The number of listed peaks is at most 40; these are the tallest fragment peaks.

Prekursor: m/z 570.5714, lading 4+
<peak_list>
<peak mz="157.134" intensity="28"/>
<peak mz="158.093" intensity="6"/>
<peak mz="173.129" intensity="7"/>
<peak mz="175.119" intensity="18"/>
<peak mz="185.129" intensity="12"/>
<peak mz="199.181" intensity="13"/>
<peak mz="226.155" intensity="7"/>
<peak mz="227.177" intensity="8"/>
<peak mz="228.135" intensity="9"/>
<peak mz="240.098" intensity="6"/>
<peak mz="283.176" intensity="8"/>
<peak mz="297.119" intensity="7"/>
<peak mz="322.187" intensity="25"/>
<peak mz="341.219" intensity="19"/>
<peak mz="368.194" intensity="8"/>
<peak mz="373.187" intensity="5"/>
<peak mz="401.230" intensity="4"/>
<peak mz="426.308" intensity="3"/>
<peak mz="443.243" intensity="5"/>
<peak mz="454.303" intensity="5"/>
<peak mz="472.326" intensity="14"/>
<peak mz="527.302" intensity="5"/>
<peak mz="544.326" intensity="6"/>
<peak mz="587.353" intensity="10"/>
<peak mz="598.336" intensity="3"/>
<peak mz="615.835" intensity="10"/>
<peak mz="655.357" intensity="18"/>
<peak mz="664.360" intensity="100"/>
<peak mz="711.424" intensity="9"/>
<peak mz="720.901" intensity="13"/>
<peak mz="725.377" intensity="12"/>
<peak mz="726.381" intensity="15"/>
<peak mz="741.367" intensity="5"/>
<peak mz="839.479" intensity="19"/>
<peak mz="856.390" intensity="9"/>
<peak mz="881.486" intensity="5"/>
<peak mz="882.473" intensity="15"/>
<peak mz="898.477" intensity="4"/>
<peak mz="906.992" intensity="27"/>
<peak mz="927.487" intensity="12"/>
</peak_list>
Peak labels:
y11 2+ 664.360
a2 157.134
y15 2+ 906.992
b8 839.479
y1 175.119
y11-H2O 2+ 655.357
y4 472.326
y12 2+ 720.901
int. LL-CO 199.181
y8 927.487
b2 185.129
y10 2+ 615.835
y5 587.353
b7 711.424
int. LL 227.177
int. GPK 283.176
int. PK 226.155
y1-NH3 158.093
y11 3+ 443.243
int. PFQ 373.187
int. PFRPQD 741.367
int. PFR 401.230
y15-NH3 2+ 898.477
int. PKPFQ 598.336
Sequence: ALGPKPFQLPFRPQDDLLAR - 0.99
PTMs: none
Backbone bonds with an ion: 10 of 19
Taxon: Mus musculus

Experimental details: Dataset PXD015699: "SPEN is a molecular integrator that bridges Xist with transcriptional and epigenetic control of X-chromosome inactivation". This sample is of Mus musculus origin. Sample conditions: material: nuclear extract; extract: GFP-trap immunoprecipitate. The sample was digested using trypsin. Tandem mass spectra were obtained on Q Exactive HF-X by means of HCD fragmentation.